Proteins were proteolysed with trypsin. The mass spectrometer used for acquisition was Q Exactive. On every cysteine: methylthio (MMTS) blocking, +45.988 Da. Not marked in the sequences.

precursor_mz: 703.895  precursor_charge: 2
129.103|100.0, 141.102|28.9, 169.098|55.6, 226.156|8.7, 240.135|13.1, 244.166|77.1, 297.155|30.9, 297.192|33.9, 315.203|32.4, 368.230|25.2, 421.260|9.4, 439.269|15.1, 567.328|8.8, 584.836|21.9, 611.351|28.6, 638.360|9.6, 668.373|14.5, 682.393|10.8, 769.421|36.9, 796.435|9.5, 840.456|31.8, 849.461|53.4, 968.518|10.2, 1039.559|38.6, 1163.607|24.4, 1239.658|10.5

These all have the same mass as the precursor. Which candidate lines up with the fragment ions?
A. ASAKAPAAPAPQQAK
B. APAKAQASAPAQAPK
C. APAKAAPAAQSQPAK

Answer: B
Totals of matched b and y ions: 1 for A, 17 for B and 8 for C.

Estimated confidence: almost certain
Peak assignments:
129.103,y1-H2O
244.166,y2
169.098,b2
1039.559,y11
769.421,y8
297.192,y3-H2O
315.203,y3
840.456,y9
297.155,int(PAQ)
141.102,a2
611.351,y6
368.230,b4
1163.607,b13
439.269,b5
668.373,y14++
240.135,b3
682.393,y7
968.518,y10
638.360,b7
796.435,b9
421.260,b5-H2O
567.328,b6
226.156,y2-H2O